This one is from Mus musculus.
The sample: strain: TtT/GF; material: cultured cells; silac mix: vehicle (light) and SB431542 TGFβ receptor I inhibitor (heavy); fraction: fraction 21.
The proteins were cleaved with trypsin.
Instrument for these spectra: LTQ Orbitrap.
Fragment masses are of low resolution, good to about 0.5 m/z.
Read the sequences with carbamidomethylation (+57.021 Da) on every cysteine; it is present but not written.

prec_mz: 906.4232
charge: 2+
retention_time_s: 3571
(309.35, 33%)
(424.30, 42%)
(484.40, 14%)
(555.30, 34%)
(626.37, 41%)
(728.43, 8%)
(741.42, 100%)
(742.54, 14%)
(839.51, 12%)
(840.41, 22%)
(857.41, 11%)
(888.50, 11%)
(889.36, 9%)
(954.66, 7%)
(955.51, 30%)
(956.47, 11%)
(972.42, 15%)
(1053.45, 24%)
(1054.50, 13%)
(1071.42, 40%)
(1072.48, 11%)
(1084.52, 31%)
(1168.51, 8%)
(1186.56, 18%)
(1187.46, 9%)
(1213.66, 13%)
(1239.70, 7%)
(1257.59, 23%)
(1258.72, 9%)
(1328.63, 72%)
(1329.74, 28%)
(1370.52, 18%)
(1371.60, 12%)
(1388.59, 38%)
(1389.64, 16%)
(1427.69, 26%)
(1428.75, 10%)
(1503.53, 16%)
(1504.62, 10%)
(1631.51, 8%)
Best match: ASLLVDEEDVDAMDQR[Label:13C(6)] (prob. 0.99)
Elemental formula: C67[13C]6H120N20O31S
Precursor mass error: -1.8 ppm
Bonds covered: 11 of 15
Protein: Nuclear pore complex protein Nup98-Nup96 (Nup98, Q6PFD9)
Protein positions: 996-1011
Precursor neutral mass: 1810.832 Da
Order taken from the database: A1-L4, Q15-R16
Matched peaks: 741.42 = y6, 1328.63 = y11, 424.30 = y3, 626.37 = y5, 1071.42 = b10, 1388.59 = b13, 555.30 = y4, 309.35 = y2, 1084.52 = y9, 955.51 = y8, 1329.74 = y11 iso1, 1427.69 = y12, 1257.59 = b12, 840.41 = y7, 1186.56 = b11, 1389.64 = b13 iso1, 972.42 = b9, 742.54 = y6 iso1, 484.40 = b5, 1213.66 = y10, 839.51 = b8-18, 857.41 = b8, 1072.48 = b10 iso1, 956.47 = y8 iso1, 1428.75 = y12 iso1, 1187.46 = b11 iso1, 1258.72 = b12 iso1, 728.43 = b7, 1168.51 = b11-18, 1239.70 = b12-18, 954.66 = b9-18